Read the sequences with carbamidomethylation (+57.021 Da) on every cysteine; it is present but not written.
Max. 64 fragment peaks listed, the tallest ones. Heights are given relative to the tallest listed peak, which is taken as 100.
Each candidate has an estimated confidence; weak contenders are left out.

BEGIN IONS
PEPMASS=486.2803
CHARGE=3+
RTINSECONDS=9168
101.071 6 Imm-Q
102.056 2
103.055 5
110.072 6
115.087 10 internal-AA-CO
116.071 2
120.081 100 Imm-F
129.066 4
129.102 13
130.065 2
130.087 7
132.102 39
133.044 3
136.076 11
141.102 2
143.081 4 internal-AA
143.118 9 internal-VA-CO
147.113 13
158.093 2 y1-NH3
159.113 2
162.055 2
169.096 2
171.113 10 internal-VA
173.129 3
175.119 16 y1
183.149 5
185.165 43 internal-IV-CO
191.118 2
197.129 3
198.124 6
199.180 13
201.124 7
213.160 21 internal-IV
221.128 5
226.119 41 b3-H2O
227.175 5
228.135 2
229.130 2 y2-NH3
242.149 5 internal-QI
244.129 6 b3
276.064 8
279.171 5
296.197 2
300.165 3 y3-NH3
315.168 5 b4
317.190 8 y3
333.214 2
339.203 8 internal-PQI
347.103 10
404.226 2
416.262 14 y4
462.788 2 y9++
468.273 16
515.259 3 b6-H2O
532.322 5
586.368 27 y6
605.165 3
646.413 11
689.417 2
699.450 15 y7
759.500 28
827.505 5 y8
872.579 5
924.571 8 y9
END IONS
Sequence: GSVAAFPQIVAVAAR 0.99
Modified residues: none
Theoretical neutral mass: 1455.8198 Da
Error: -0.5 ppm
Matched intensity: 58%
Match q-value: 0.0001
Taxon: Taeniopygia guttata

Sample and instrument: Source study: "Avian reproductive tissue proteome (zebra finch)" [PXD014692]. Sample source (organism): Taeniopygia guttata. The sample: run type: fraction series; extract: RIPA buffer protein extract, SDS-PAGE in-gel tryptic digest. Protease: trypsin. MS2 spectra: HCD, acquired on Q Exactive.